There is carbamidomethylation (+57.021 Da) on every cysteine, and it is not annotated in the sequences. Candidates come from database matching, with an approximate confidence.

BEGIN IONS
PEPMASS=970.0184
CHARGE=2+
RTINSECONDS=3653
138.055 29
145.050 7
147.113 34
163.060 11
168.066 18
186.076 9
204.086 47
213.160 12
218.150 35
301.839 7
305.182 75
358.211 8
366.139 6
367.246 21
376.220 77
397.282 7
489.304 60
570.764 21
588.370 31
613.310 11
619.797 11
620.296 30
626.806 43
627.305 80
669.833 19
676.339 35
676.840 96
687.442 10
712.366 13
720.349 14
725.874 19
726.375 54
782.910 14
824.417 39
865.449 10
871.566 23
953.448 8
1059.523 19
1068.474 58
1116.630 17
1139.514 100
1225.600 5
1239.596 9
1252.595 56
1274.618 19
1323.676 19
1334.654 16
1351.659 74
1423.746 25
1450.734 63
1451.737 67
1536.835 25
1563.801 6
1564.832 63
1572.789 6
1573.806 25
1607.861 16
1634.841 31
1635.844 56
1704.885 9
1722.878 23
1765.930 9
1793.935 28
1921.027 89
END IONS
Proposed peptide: LPRPMNDEDALVVIASAK
P(correct): 99%
Modified residues: none; Mass error: -1.1 ppm; Explained intensity: 55%; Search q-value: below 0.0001; Source protein: Ubiquitin-activating enzyme E1 1 (SMACR_01774, A0A8S9A3E3); Residues: 325-342; Organism: Sordaria macrospora; Neutral mass: 1938.022 Da; Order not fixed by the main ion series: L1-R3, P4-D7
Matched peaks: y1 at 147.11, y2 at 218.15, y3 at 305.18, y4 at 376.22, y5 at 489.30, y6 at 588.37, y7 at 687.44, y9 at 871.57, y15 at 1572.79, b3 at 367.25, b7 at 824.42, b8 at 953.45, b9 at 1068.47, b10 at 1139.51, b11 at 1252.60, b11^2+ at 626.81, b12 at 1351.66, b12^2+ at 676.34, b13 at 1450.73, b13^2+ at 725.87, b14 at 1563.80, b15 at 1634.84, y4-H2O at 358.21, b12-NH3 at 1334.65, b16-NH3 at 1704.89, a12 at 1323.68, int(LV) at 213.16, b13 isotope at 1451.74, b15 isotope at 1635.84

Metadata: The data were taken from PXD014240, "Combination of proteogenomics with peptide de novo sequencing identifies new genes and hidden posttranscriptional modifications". The biological material was derived from Sordaria macrospora. Conditions of this sample: strain: R19027 (wild type); genotype: wild type; genome: PRJNA391581; material: mycelium; time: 7 days; medium: BMM liquid medium; method: trypsin digestion, pH 8. The protein sample was treated with trypsin for digestion.